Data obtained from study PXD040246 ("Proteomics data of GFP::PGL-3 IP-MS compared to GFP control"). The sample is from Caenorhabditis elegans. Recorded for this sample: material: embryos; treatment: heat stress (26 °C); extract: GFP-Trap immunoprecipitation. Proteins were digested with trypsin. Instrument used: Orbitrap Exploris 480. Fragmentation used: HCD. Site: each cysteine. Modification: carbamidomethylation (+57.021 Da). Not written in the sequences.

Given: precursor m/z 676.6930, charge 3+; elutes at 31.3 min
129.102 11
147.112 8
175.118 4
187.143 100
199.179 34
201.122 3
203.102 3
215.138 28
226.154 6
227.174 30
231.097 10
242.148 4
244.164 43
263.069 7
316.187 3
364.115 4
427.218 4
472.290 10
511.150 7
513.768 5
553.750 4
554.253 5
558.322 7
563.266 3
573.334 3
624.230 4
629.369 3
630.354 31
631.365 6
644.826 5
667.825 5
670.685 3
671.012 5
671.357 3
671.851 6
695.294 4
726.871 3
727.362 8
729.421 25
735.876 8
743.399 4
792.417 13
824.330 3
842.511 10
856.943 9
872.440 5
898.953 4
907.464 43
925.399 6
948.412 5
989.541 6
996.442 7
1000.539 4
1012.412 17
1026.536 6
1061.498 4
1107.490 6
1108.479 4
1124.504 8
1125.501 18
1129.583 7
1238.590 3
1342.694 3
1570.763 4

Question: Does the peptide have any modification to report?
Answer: No modification to report.

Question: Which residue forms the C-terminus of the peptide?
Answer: K = lysine.

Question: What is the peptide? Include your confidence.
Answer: TLTEIQNVEKENAGASVPK - confident

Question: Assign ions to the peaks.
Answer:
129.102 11 y1-H2O
147.112 8 y1
175.118 4 unassigned
187.143 100 a2
199.179 34 unassigned
201.122 3 unassigned
203.102 3 internal-TE-CO
215.138 28 b2
226.154 6 y2-H2O
227.174 30 unassigned
231.097 10 internal-TE
242.148 4 y5-H2O++
244.164 43 y2
263.069 7 unassigned
316.187 3 b3
364.115 4 unassigned
427.218 4 b4-H2O
472.290 10 unassigned
511.150 7 unassigned
513.768 5 unassigned
553.750 4 unassigned
554.253 5 unassigned
558.322 7 unassigned
563.266 3 unassigned
573.334 3 unassigned
624.230 4 unassigned
629.369 3 y7
630.354 31 unassigned
631.365 6 unassigned
644.826 5 unassigned
667.825 5 unassigned
670.685 3 prec-H2O+++
671.012 5 prec-NH3+++
671.357 3 unassigned
671.851 6 y13++
695.294 4 unassigned
726.871 3 b13-H2O++
727.362 8 b13-NH3++
729.421 25 unassigned
735.876 8 b13++
743.399 4 y8
792.417 13 y15++
824.330 3 unassigned
842.511 10 unassigned
856.943 9 y16++
872.440 5 y9
898.953 4 y17-NH3++
907.464 43 y17++
925.399 6 unassigned
948.412 5 unassigned
989.541 6 unassigned
996.442 7 unassigned
1000.539 4 y10
1012.412 17 unassigned
1026.536 6 unassigned
1061.498 4 unassigned
1107.490 6 unassigned
1108.479 4 unassigned
1124.504 8 unassigned
1125.501 18 unassigned
1129.583 7 y11
1238.590 3 unassigned
1342.694 3 y13
1570.763 4 unassigned

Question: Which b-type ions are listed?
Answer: b2, b3 and b13.